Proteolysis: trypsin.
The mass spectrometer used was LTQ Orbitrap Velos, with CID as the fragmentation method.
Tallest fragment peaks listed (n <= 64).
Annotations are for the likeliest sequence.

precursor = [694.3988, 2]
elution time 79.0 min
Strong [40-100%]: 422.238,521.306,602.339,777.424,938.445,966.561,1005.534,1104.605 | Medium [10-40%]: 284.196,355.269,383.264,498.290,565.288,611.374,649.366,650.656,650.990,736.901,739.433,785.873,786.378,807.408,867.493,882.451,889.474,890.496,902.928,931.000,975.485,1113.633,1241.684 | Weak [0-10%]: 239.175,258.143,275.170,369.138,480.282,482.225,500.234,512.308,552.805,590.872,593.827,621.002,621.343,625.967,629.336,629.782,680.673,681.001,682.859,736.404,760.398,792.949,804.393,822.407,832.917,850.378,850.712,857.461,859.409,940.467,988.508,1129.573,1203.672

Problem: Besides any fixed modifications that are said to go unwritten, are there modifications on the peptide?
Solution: No reportable modification.

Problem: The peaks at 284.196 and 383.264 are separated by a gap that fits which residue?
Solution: The two peaks differ by 99.068; this matches valine (V), residue mass 99.068.

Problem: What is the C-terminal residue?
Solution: K = lysine.

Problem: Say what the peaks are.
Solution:
275.170,y2 +QK
422.238,y3 +F
521.306,y4 +V
649.366,y5 +Q
777.424,y6 +Q
1005.534,y8 +DI
1104.605,y9 +V
552.805,y9^2
1203.672,y10 +V
602.339,y10^2
284.196,b3 +IAV
383.264,b4 +V
498.290,b5 +D
611.374,b6 +I
739.433,b7 +Q
867.493,b8 +Q
966.561,b9 +V
1113.633,b10 +F
1241.684,b11 +Q
258.143,y2-NH3
760.398,y6-NH3
988.508,y8-NH3
593.827,y10-NH3^2
480.282,b5-H2O
355.269,a4

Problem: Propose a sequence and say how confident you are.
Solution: IAVVDIQQVFQK 99%

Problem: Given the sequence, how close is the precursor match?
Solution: The theoretical m/z is 694.4008, which gives an error of -2.9 ppm.